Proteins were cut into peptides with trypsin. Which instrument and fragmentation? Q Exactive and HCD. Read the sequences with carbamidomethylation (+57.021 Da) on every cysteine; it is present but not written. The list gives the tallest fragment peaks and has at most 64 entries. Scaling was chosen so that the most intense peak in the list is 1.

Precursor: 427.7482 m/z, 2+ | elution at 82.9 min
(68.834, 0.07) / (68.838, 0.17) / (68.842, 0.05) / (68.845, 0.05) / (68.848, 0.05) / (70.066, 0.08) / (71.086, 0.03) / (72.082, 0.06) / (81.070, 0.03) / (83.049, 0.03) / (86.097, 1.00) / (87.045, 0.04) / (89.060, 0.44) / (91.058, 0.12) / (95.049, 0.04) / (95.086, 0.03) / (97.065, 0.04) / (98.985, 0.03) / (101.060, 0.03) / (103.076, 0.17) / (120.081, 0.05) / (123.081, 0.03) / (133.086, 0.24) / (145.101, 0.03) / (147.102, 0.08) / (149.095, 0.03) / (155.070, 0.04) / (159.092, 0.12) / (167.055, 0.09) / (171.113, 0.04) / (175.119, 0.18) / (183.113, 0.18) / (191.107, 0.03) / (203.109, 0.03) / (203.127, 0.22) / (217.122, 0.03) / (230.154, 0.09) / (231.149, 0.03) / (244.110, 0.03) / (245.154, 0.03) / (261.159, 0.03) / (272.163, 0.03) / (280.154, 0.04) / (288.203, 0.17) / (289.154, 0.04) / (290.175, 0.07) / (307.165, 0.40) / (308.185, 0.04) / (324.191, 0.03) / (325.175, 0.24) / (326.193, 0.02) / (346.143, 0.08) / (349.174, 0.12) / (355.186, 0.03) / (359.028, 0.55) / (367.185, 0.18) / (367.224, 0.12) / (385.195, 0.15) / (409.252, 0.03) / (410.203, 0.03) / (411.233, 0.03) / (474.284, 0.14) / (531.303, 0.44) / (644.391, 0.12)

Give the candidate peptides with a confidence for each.
[Gln->pyro-Glu]-QVLGWIR
Confidence: confident, 99%
Other candidates: n/a

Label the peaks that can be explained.
- y1, 175.119
- y2, 288.203
- y3, 474.284
- y4, 531.303
- y5, 644.391
- b3, 324.191
- b3-NH3, 307.165
- a2, 183.113
- imm(V), 72.082
- imm(L/I), 86.097
- imm(W), 159.092

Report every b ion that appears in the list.
b3.

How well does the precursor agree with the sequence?
Error +1.0 ppm vs. calculated m/z 427.7478.